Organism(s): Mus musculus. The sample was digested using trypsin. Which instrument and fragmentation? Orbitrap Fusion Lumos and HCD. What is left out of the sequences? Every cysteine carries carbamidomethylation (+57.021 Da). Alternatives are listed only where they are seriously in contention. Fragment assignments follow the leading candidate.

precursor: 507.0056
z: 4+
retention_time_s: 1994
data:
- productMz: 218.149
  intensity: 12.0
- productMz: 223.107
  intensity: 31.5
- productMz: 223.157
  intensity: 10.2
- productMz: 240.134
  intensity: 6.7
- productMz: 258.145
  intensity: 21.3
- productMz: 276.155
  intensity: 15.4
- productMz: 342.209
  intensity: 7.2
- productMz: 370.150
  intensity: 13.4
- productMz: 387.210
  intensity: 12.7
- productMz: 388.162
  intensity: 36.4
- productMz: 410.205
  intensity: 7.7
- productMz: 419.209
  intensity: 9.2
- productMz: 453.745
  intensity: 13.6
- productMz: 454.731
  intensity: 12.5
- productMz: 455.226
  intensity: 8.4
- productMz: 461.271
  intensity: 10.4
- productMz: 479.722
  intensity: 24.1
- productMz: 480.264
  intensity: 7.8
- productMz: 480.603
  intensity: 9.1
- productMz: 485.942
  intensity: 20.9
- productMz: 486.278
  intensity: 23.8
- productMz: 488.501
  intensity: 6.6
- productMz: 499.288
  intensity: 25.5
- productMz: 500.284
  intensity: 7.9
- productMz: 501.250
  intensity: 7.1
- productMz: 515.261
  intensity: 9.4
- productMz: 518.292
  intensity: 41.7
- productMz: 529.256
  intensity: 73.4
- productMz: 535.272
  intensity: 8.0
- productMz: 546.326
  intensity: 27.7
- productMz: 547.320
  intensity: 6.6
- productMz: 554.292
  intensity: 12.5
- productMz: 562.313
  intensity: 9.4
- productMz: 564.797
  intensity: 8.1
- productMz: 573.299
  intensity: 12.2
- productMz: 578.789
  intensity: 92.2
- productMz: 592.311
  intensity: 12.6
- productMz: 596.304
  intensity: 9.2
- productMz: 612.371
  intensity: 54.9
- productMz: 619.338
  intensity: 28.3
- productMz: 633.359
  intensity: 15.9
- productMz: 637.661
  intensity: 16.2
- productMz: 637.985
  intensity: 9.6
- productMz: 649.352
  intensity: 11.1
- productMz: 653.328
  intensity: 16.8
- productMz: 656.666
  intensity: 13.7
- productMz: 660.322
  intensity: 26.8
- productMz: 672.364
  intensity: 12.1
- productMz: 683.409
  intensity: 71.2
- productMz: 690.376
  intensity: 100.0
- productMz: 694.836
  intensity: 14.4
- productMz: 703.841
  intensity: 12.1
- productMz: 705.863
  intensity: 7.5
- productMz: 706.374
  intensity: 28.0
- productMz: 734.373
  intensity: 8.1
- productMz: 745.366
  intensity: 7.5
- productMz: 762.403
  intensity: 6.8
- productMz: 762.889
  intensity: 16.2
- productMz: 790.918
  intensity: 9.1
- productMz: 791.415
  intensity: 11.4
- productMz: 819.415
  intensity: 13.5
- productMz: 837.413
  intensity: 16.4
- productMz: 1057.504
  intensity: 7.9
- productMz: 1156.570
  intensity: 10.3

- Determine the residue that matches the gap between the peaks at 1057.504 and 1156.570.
  For a gap of 99.066, the match is valine (V), with residue mass 99.068.

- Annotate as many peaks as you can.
  276.155 y2; 518.292 y3; 619.338 y4; 706.374 y5; 762.889 y12++; 819.415 y13++; 592.311 y14+++; 388.162 b3; 501.250 b4; 479.722 b8++; 1057.504 b9; 529.256 b9++; 1156.570 b10; 578.789 b10++; 660.322 b11++; 703.841 b12++; 258.145 y2-H2O; 500.284 y3-H2O; 370.150 b3-H2O; 694.836 b12-H2O++; 745.366 b13-H2O++; 223.107 a2

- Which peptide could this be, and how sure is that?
  SYHIDADRVVYSTK[GG]EK, 99%
Likely co-fragmented peptide: KAEIGIAM[Oxidation]GSGTAVAK, charge 3, m/z 507.28; its peaks: 218.149 y2; 499.288 b5; 546.326 y6; 612.371 b6; 633.359 y7; 683.409 b7; 690.376 y8; 837.413 y9